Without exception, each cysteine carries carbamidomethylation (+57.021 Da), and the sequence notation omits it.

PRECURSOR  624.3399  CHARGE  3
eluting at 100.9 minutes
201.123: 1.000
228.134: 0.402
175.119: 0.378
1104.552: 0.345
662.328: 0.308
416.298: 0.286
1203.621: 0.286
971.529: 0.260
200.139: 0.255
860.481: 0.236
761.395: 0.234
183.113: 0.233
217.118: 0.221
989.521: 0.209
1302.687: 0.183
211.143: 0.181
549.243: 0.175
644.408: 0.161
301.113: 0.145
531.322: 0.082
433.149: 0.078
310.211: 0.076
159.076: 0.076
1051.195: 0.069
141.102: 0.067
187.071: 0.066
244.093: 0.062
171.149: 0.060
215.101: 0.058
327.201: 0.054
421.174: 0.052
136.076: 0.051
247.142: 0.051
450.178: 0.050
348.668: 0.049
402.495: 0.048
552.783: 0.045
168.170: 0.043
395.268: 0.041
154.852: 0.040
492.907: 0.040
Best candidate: DLLNLVVDESEIDKLR
Probability correct: 0.99
Other candidates: none in contention
Formula: C81H139N21O29 | Calculated mass: 1870.0048 Da | Mass error: -3.7 ppm | Share of listed intensity explained: 59% | Bonds covered: 9 of 15 | Organism: Saccharomyces cerevisiae | Measured neutral mass: 1869.998 Da | Order taken from the database: D1-L5, S10-E11, K14-L15
Ion assignments:
201.123: 1.000 "a2"
228.134: 0.402 "int LN"
175.119: 0.378 "y1"
1104.552: 0.345 "y9"
662.328: 0.308 "?"
416.298: 0.286 "y3"
1203.621: 0.286 "y10"
971.529: 0.260 "?"
200.139: 0.255 "y3-NH3^2"
860.481: 0.236 "y7"
761.395: 0.234 "?"
183.113: 0.233 "?"
217.118: 0.221 "?"
989.521: 0.209 "y8"
1302.687: 0.183 "y11"
211.143: 0.181 "?"
549.243: 0.175 "?"
644.408: 0.161 "y5"
301.113: 0.145 "?"
531.322: 0.082 "y4"
433.149: 0.078 "?"
310.211: 0.076 "?"
159.076: 0.076 "?"
1051.195: 0.069 "?"
141.102: 0.067 "?"
187.071: 0.066 "?"
244.093: 0.062 "?"
171.149: 0.060 "?"
215.101: 0.058 "int VD"
327.201: 0.054 "int NLV"
421.174: 0.052 "?"
136.076: 0.051 "?"
247.142: 0.051 "?"
450.178: 0.050 "?"
348.668: 0.049 "?"
402.495: 0.048 "?"
552.783: 0.045 "y9^2"
168.170: 0.043 "?"
395.268: 0.041 "?"
154.852: 0.040 "?"
492.907: 0.040 "?"

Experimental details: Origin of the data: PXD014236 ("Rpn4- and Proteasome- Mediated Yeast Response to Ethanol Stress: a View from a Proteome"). Sample: Saccharomyces cerevisiae. Experimental condition: medium: YPD. Protein digestion was performed with trypsin. Measurements were performed with Q Exactive HF as the instrument.